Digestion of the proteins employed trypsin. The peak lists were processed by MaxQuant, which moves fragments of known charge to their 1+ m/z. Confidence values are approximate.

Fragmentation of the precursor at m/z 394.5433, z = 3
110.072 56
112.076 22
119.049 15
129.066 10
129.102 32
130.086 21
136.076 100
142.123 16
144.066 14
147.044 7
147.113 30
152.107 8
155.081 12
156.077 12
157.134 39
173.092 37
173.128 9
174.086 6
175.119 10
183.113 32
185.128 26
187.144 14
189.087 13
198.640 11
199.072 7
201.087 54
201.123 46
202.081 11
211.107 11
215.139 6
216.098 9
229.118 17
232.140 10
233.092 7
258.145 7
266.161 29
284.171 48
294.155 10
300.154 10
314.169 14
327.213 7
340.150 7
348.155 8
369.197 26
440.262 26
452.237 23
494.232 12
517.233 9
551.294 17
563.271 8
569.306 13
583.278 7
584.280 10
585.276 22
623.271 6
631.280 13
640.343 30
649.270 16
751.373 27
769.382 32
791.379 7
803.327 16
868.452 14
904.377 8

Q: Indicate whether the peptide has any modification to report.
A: No, none to report.

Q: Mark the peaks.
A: y1 +K (147.11), y2 +H (284.17), y4 +GV (440.26), y5 +E (569.31), y6 +A (640.34), y7 +E (769.38), y8 +V (868.45), b2 +LA (185.13), b3 +E (314.17), y1-H2O (129.10), y1-NH3 (130.09), y2-H2O (266.16), y5-H2O (551.29), y7-H2O (751.37), a2 (157.13), internal GVH (294.16), internal AEV (300.15), imm. H (110.07)

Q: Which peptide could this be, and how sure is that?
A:
#1 LAEVEAEGVHK (high)

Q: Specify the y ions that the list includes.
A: y1, y2, y4, y5, y6, y7 and y8.